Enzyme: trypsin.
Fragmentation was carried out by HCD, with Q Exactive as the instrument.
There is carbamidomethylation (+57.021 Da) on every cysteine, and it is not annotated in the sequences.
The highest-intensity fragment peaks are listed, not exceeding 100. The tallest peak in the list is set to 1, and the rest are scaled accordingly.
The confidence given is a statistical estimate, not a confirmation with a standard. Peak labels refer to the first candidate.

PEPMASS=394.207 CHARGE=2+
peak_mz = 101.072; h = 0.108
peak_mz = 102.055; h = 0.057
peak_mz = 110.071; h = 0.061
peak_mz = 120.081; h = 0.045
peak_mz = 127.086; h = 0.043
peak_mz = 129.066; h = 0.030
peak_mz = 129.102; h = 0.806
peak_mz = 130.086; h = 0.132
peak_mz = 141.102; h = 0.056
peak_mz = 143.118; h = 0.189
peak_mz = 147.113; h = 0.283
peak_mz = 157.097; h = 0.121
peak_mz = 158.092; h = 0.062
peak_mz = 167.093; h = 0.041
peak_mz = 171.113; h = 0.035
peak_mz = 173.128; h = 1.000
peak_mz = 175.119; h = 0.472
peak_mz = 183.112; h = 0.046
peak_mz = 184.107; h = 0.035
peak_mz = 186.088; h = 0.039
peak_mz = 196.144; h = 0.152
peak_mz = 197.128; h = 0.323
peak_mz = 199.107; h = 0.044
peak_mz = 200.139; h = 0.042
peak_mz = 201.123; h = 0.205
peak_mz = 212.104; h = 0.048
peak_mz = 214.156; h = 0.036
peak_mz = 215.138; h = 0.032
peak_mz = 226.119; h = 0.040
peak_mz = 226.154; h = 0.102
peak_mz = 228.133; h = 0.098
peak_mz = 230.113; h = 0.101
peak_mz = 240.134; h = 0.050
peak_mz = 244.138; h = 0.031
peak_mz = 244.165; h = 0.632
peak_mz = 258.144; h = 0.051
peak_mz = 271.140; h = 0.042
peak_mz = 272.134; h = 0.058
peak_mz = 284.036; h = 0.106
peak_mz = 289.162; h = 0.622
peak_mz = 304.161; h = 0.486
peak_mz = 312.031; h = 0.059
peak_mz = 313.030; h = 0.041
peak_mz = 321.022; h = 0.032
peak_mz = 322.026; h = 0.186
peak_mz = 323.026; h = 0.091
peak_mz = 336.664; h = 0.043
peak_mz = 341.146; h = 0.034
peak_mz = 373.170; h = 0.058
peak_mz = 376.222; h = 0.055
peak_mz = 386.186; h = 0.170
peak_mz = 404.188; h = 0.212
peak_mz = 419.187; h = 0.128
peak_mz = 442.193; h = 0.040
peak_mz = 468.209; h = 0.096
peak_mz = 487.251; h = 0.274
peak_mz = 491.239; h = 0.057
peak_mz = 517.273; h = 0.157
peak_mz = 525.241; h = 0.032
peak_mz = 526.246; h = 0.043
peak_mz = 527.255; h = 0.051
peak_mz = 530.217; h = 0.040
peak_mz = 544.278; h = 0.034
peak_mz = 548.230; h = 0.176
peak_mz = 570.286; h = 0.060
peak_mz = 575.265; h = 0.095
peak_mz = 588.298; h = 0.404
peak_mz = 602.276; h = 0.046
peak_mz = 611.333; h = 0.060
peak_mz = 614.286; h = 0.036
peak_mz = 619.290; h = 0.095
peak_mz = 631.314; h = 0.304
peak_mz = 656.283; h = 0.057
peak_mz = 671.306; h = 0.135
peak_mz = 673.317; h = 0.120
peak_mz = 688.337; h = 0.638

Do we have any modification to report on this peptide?
No.

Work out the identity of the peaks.
175.12 y1+ +R; 289.16 y2+ +N; 404.19 y3+ +D; 517.27 y4+ +I; 631.31 y5+ +N; 688.34 y6+ +G; 157.10 b2+ +VG; 271.14 b3+ +N; 158.09 y1-NH3+; 272.13 y2-NH3+; 614.29 y5-NH3+; 671.31 y6-NH3+; 129.10 a2+

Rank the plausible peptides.
VGNIDNR
Confidence: 0.99

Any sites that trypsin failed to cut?
None.

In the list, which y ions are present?
y1, y2, y3, y4, y5 and y6.